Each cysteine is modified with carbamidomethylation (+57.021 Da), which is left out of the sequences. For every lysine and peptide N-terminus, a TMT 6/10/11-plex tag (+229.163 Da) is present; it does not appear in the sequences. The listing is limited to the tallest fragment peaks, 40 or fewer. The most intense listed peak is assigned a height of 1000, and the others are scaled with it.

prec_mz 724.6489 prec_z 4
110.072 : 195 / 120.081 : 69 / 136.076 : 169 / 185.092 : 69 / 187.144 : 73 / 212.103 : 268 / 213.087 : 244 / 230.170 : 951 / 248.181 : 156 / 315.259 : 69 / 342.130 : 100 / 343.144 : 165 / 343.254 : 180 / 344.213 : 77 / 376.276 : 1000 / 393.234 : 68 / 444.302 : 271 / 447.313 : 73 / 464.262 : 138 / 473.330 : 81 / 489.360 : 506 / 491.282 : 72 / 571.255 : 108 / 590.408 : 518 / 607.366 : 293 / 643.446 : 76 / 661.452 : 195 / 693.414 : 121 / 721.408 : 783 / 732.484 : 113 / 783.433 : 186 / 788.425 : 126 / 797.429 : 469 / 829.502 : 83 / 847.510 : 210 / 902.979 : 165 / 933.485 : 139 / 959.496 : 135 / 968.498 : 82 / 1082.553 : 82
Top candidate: LTYNPDESSKPNMIDAATLK
Posterior probability: 99%
Other possibilities: nothing close
PTMs: only the fixed ones | Error: -0.1 ppm | Bonds covered: 14 of 19 | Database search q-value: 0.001 | From protein: Fibrinogen gamma chain (FGG, P02679) | Residues: 92-111 | Protein's organism: Homo sapiens | Order not shown by the fragments: P5-D6, E7-K10, P11-N12
Fragment ions: 136.076 = Imm-Y | 185.092 = PD-CO internal | 212.103 = NP internal | 213.087 = PD internal | 230.170 = intact tag | 315.259 = a1+ | 342.130 = PDE internal | 343.144 = PNM internal | 343.254 = b1+ | 376.276 = y1+ | 444.302 = b2+ | 489.360 = y2+ | 571.255 = PNMID internal | 590.408 = y3+ | 607.366 = b3+ | 661.452 = y4+ | 693.414 = a4+ | 721.408 = b4+ | 732.484 = y5+ | 788.425 = b10-H2O++ | 797.429 = b10++ | 829.502 = y6-H2O+ | 847.510 = y6+ | 902.979 = b12++ | 933.485 = b6+ | 959.496 = b13-H2O++ | 968.498 = b13++ | 1082.553 = b15++

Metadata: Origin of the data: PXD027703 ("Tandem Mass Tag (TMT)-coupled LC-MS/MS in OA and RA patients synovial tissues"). The sample originates from Homo sapiens. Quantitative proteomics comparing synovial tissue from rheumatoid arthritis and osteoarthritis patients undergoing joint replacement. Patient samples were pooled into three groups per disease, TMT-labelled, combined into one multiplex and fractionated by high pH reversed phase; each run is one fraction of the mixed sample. Experimental condition: run type: fraction series; material: synovial tissue; mixed groups: rheumatoid arthritis pools and osteoarthritis pools; extract: high pH reversed-phase peptide fraction. The digestion used trypsin. Tandem mass spectra were obtained on Q Exactive by means of HCD fragmentation.